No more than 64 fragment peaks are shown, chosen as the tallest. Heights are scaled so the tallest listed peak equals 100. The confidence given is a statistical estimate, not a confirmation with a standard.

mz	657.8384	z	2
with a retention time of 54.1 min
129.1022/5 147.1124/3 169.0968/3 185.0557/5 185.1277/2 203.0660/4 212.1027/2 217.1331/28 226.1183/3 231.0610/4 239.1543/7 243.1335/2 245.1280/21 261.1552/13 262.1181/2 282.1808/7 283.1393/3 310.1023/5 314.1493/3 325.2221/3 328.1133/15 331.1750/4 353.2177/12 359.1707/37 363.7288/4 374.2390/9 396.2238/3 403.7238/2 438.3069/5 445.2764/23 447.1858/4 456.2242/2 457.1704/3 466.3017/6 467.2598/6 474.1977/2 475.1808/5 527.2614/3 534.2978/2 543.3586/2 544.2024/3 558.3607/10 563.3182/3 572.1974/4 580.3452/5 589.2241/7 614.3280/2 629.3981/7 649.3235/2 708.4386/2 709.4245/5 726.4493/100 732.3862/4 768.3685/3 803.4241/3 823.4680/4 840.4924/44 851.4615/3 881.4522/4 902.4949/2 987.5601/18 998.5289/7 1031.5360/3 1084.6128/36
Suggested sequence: DDPFNPAIALNK (high, 99%)
Modified residues: none
Formula: C59H91N15O19
Theoretical neutral mass: 1313.6616 Da
Matched intensity: 86%
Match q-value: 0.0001
Precursor neutral mass: 1313.662 Da
Order not shown by the fragments: none
Identified fragments:
129.1022/5(y1-H2O) 147.1124/3(y1) 169.0968/3(internal PA) 185.0557/5(unassigned) 185.1277/2(internal AI) 203.0660/4(a2) 212.1027/2(internal NP) 217.1331/28(internal PF-CO) 226.1183/3(unassigned) 231.0610/4(b2) 239.1543/7(unassigned) 243.1335/2(unassigned) 245.1280/21(internal PF) 261.1552/13(y2) 262.1181/2(internal FN) 282.1808/7(internal PAI) 283.1393/3(internal NPA) 310.1023/5(b3-H2O) 314.1493/3(unassigned) 325.2221/3(unassigned) 328.1133/15(b3) 331.1750/4(unassigned) 353.2177/12(internal PAIA) 359.1707/37(internal PFN) 363.7288/4(y7^2) 374.2390/9(y3) 396.2238/3(internal NPAI) 403.7238/2(unassigned) 438.3069/5(unassigned) 445.2764/23(y4) 447.1858/4(a4) 456.2242/2(internal PFNP) 457.1704/3(b4-H2O) 466.3017/6(internal PAIAL) 467.2598/6(unassigned) 474.1977/2(internal DPFN) 475.1808/5(b4) 527.2614/3(internal PFNPA) 534.2978/2(y10-NH3^2) 543.3586/2(unassigned) 544.2024/3(unassigned) 558.3607/10(y5) 563.3182/3(unassigned) 572.1974/4(b5-NH3) 580.3452/5(internal PAIALN) 589.2241/7(b5) 614.3280/2(unassigned) 629.3981/7(y6) 649.3235/2(prec-NH3^2) 708.4386/2(unassigned) 709.4245/5(y7-NH3) 726.4493/100(y7) 732.3862/4(unassigned) 768.3685/3(unassigned) 803.4241/3(unassigned) 823.4680/4(y8-NH3) 840.4924/44(y8) 851.4615/3(unassigned) 881.4522/4(unassigned) 902.4949/2(unassigned) 987.5601/18(y9) 998.5289/7(unassigned) 1031.5360/3(unassigned) 1084.6128/36(y10)
Likely interfering peptide: GLLEVATQQIDK/2 at m/z 657.87, with 732.3862 = y6, 803.4241 = y7, 902.4949 = y8, 1031.5360 = y9

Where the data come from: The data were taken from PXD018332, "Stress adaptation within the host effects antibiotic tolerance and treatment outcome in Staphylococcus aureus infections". The sample comes from Staphylococcus aureus. The study asks how host-mediated stress (acidic pH, neutrophils, murine abscesses) and antibiotic treatment promote antibiotic-tolerant persisters in Staphylococcus aureus. Proteomics of insoluble protein fractions was used to link protein aggregation with dormancy and regrowth. Insoluble protein fraction digested with trypsin by microwave-assisted digestion (60°C, 30 min), dried, dissolved in 0.1% formic acid; nanoAcquity UPLC coupled to Q Exactive, HCD fragmentation. Conditions of this sample: extract: insoluble protein fraction, trypsin digest. Proteins were digested with trypsin. What were the spectra measured on? Q Exactive.